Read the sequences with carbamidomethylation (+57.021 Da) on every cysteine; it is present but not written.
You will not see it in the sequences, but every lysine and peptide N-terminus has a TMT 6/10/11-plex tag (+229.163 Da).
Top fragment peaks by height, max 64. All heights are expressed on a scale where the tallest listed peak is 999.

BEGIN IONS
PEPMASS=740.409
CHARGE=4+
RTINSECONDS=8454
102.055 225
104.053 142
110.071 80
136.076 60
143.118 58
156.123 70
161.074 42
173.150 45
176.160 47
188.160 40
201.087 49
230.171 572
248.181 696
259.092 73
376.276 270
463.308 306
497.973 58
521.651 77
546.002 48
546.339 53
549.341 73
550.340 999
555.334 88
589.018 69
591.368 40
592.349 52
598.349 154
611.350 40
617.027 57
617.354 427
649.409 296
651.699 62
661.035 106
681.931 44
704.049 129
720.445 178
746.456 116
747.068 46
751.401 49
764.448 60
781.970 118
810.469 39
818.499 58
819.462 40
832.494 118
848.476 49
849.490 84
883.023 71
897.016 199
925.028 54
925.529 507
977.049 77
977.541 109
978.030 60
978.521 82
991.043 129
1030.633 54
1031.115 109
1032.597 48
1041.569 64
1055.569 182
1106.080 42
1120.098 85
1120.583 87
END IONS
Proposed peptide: TKSKTEEATEGMEEAVSSK, probability 0.99
PTMs: only the fixed ones | Chemical formula: C114[13C]16H220N26[15N]4O44S | Calculated monoisotopic mass: 2957.6039 Da | Intensity explained: 68% | Observed mass: 2957.607 Da
Ions assigned: y(3) 550.340, tag ion 230.171, b(11)++ 925.529, b(11)+++ 617.354, y(2) 463.308, y(4) 649.409, y(1) 376.276, E immonium 102.055, b(10)++ 897.016, b(13)++ 1055.569, y(5) 720.445, b(10)+++ 598.349, M immonium 104.053, b(12)++ 991.043, b(13)+++ 704.049, b(9)++ 832.494, b(8)++ 781.970, b(7)++ 746.456, b(12)+++ 661.035, b(9)+++ 555.334, b(14)++ 1120.098, y(6) 849.490, y(7) 978.521, b(8)+++ 521.651, int. EE 259.092, b(7)+++ 497.973, int. EA 201.087, b(14)+++ 747.068, b(6)++ 681.931

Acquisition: Sample source (organism): Mus musculus. The enzyme used for digestion was trypsin. Setup: LTQ Orbitrap Elite, HCD.